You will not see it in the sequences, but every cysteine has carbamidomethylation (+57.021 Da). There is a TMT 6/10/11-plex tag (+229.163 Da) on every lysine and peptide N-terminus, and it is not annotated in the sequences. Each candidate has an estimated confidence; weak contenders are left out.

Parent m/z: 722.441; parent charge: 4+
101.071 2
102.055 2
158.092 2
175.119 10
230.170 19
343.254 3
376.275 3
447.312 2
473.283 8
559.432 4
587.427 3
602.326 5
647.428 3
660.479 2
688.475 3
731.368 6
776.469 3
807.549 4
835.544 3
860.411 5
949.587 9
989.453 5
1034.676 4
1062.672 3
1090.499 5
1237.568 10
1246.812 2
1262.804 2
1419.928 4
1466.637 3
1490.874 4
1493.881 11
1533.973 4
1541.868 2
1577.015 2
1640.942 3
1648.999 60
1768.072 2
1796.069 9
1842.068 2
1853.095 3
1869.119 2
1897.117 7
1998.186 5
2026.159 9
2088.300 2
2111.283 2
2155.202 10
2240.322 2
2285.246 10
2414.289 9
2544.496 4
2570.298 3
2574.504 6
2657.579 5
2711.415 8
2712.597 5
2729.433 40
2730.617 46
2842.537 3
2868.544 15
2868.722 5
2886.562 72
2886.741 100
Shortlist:
* LAQQEKQEQVKIESLAK [0.90]
Modified residues: only the fixed ones | Theoretical neutral mass: 2885.7361 Da | Backbone bonds with an ion: 9 of 16 | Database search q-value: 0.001 | Protein: MICOS complex subunit MIC60 (IMMT, Q16891) | Residues: 206-222 | Species: Homo sapiens | Observed mass: 2885.735 Da | Order not fixed by the main ion series: A2-E5, K6-Q9, S14-L15
Identified fragments: 376.28 -> y1 +K, 447.31 -> y2 +A, 647.43 -> y4 +SL, 776.47 -> y5 +E, 1246.81 -> y7 +KI, 2088.30 -> y12, 2544.50 -> y16, 343.25 -> b1 +L, 1541.87 -> b9, 1640.94 -> b10 +V, 1998.19 -> b11 +K, 2111.28 -> b12 +I, 2240.32 -> b13 +E, 2886.74 -> p, 101.07 -> immonium Q, 102.06 -> immonium E, 230.17 -> cleaved tag

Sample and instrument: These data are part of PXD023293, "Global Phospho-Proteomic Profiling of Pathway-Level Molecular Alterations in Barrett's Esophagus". Taxon: Homo sapiens. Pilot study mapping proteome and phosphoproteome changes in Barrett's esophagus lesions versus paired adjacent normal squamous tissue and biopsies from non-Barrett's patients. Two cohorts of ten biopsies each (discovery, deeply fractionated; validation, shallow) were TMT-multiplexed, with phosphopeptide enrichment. Sample details: material: esophageal biopsy; multiplexed: Barrett's esophagus, paired adjacent normal and non-Barrett's control biopsies. Digestion: trypsin. Instrument used: Q Exactive HF-X. Where isotope peaks gave a fragment's charge, it was converted to its singly charged m/z.